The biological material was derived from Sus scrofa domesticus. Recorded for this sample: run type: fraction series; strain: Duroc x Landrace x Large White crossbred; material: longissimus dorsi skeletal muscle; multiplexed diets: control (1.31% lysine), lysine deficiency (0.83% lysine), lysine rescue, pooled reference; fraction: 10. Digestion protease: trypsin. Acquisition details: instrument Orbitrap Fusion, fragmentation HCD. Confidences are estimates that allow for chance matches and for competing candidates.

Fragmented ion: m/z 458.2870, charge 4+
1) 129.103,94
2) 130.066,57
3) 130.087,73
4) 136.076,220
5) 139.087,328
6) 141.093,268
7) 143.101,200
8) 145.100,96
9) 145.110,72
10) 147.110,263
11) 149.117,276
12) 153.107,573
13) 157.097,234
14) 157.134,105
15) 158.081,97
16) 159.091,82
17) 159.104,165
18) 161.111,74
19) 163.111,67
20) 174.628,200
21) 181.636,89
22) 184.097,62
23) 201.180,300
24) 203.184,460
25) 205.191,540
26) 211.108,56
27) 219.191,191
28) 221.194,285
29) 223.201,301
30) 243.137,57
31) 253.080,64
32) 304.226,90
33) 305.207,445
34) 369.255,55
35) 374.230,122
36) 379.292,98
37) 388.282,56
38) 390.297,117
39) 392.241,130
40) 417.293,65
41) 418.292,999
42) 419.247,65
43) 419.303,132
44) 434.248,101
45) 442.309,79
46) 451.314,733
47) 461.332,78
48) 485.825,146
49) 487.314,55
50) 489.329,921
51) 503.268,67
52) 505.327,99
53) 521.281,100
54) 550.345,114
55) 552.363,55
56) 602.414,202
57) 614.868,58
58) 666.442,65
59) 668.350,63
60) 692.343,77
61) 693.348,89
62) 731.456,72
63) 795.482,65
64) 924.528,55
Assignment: [iTRAQ8plex]-LALEESK[iTRAQ8plex]K[iTRAQ8plex]
Confidence: very strong
Alternative assignments: none close
Mods: an iTRAQ 8-plex tag on the N-terminus, an iTRAQ 8-plex tag on K7 and an iTRAQ 8-plex tag on K8
Formula: C61[13C]21H144N19[15N]3O23
Mass error: -11.0 ppm
Share of listed intensity explained: 30%
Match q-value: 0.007
Fragment matches:
418.292,b1
489.329,b2
451.314,y1
602.414,b3
485.825,y3^2
390.297,a1
550.345,y4^2
442.309,y2^2
461.332,a2
731.456,b4
614.868,y5^2